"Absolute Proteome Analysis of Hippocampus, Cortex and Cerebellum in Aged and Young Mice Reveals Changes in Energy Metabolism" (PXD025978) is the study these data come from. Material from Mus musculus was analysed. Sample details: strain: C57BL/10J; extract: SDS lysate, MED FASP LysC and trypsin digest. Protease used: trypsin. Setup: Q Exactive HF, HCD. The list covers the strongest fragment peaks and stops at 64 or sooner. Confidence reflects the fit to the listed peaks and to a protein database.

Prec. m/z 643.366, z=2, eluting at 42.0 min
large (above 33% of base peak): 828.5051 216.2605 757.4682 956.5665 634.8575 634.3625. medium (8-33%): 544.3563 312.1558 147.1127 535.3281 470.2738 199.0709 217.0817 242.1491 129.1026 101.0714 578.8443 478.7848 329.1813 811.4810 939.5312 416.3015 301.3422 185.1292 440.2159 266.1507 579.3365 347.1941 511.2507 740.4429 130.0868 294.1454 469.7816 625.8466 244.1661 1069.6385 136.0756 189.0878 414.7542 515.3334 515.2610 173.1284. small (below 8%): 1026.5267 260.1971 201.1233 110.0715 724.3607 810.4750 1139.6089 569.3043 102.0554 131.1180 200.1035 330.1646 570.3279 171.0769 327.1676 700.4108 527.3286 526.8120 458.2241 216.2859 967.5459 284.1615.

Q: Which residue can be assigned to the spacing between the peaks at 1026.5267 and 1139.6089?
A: The match is leucine or isoleucine (L/I): gap 113.0822, residue mass 113.0841.

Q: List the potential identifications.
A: ESLQANVQRLK 0.99

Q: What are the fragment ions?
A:
101.0714 Imm-Q
102.0554 a1
129.1026 y1-H2O
130.0868 y1-NH3
147.1127 y1
173.1284 internal SL-CO
189.0878 a2
199.0709 b2-H2O
200.1035 internal QA
201.1233 internal SL
217.0817 b2
242.1491 internal LQ
260.1971 y2
312.1558 b3-H2O
329.1813 internal SLQ
330.1646 b3
414.7542 y7^2
416.3015 y3
440.2159 b4-H2O
458.2241 b4
470.2738 y8-NH3^2
478.7848 y8^2
511.2507 b5-H2O
526.8120 y9-NH3^2
527.3286 y4-NH3
535.3281 y9^2
544.3563 y4
570.3279 y10-NH3^2
578.8443 y10^2
634.3625 p-H2O^2
634.8575 p-NH3^2
724.3607 b7-H2O
740.4429 y6-NH3
757.4682 y6
811.4810 y7-NH3
828.5051 y7
939.5312 y8-NH3
956.5665 y8
1026.5267 b9
1069.6385 y9
1139.6089 b10

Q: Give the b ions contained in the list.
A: b2, b3, b4, b9 and b10.

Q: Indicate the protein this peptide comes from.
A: Large ribosomal subunit protein eL13 (Rpl13, P47963), residues 108 to 118.

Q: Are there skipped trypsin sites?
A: Yes, 1; the enzyme did not cut after R9.

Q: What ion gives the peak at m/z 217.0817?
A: m/z 217.0817 is assigned as b2, that is, the first 2 residues (ES), charge 1+.